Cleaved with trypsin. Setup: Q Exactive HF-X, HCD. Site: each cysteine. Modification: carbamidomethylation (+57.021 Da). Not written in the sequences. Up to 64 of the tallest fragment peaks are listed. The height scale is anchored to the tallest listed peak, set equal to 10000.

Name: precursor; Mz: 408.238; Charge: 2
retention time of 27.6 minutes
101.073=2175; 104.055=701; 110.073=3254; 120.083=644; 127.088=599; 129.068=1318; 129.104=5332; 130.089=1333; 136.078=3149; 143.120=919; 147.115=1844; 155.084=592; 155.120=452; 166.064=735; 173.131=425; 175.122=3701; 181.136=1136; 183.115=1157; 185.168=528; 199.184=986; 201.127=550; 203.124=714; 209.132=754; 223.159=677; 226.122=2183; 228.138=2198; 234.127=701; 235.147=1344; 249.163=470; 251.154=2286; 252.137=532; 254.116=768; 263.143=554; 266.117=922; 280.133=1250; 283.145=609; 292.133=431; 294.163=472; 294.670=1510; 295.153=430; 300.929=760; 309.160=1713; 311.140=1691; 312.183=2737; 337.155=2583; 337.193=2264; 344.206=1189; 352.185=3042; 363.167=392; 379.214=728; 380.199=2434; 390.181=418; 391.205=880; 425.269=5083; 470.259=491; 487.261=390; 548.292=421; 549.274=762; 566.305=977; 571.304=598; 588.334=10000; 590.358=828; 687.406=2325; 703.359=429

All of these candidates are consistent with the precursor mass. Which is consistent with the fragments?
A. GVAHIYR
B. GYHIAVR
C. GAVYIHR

Option C.

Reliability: 98%
Fragment matches: a2 = 101.07 | imm. H = 110.07 | b2 = 129.07 | imm. Y = 136.08 | y1 = 175.12 | int. IH-CO = 223.16 | b3 = 228.14 | int. VY-CO = 235.15 | int. IH = 251.15 | int. VY = 263.14 | y4²⁺ = 294.67 | y2-NH3 = 295.15 | y2 = 312.18 | y5²⁺ = 344.21 | b4 = 391.21 | y3 = 425.27 | y4-NH3 = 571.30 | y4 = 588.33 | y5 = 687.41